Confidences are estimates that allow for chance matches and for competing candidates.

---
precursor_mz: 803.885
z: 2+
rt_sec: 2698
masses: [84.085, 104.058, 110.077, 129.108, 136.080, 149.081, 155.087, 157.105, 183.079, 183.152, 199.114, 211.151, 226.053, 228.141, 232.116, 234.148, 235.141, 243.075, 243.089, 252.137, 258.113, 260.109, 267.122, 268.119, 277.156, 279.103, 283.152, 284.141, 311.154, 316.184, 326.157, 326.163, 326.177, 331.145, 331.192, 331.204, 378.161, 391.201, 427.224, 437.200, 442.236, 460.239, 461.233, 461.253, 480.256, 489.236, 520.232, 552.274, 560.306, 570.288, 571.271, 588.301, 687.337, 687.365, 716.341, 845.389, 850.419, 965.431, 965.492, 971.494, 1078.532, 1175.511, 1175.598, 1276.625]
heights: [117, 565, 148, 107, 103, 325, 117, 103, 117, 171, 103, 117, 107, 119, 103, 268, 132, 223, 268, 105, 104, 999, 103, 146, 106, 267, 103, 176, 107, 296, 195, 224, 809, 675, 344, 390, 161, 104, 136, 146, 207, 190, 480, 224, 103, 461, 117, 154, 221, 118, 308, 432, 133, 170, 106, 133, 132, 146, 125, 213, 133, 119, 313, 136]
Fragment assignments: 234.148 y2 | 331.192 y3 | 460.239 y4 | 588.301 y5 | 687.365 y6 | 850.419 y7 | 965.431 y8 | 1078.532 y9 | 1175.598 y10 | 260.109 b2 | 331.145 b3 | 1276.625 b11 | 442.236 y4-18 | 570.288 y5-18 | 571.271 y5-17 | 243.075 b2-17 | 232.116 a2 | 326.177 PLD internal | 378.161 DYV internal | 391.201 YVQ internal | 427.224 TPLD internal | 489.236 PLDY internal
Top candidate: MQATPLDYVQEPSK (very strong)
Modifications: none | Chemical formula: C70H111N17O24S | Calculated mass: 1605.7709 Da | Matched intensity: 47% | Bond coverage: 11 of 13 | Source protein: NADH-quinone oxidoreductase subunit I (nuoI, O25858) | Residues: 187-200 | Protein's organism: Helicobacter pylori | Precursor neutral mass: 1605.755 Da | Order not shown by the fragments: M1-Q2, S13-K14

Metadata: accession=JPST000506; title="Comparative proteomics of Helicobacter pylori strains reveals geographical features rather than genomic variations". Conditions of this sample: organism: Helicobacter pylori. Proteins were digested with trypsin.